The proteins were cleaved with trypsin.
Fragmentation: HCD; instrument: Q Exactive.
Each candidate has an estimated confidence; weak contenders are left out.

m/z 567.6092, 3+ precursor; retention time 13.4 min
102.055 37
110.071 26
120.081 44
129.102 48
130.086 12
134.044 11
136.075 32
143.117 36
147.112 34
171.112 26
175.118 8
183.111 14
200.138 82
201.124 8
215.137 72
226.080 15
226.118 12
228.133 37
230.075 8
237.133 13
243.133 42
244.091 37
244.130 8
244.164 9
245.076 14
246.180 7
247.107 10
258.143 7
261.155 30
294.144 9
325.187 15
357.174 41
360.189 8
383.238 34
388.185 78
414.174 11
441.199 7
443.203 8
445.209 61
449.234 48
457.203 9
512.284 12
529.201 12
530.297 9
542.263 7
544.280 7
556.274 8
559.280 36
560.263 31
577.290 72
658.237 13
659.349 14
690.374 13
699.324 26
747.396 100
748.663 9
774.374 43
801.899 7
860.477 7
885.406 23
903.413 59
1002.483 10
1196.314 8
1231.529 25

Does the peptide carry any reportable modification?
Negative.

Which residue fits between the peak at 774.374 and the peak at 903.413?
The spacing comes out at 129.039. That corresponds to glutamate (E), residue mass 129.043.

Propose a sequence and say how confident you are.
IENINDVEDFEHVK - firm, 99%

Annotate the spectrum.
215.137 = a2, 903.413 = y7, 129.102 = y1-H2O, 120.081 = immonium F, 774.374 = y6, 243.133 = b2, 357.174 = b3, 102.055 = immonium E, 147.112 = y1, 383.238 = y3, 110.071 = immonium H, 699.324 = b6, 885.406 = y7-H2O, 659.349 = y5, 512.284 = y4, 130.086 = y1-NH3, 529.201 = int(DFEH), 414.174 = int(FEH), 1002.483 = y8, 457.203 = int(NIND), 443.203 = y7-H2O 2+, 246.180 = y2

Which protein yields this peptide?
Myosin-I heavy chain (myoI, Q9U1M8, Dictyostelium discoideum), residues 237 to 250.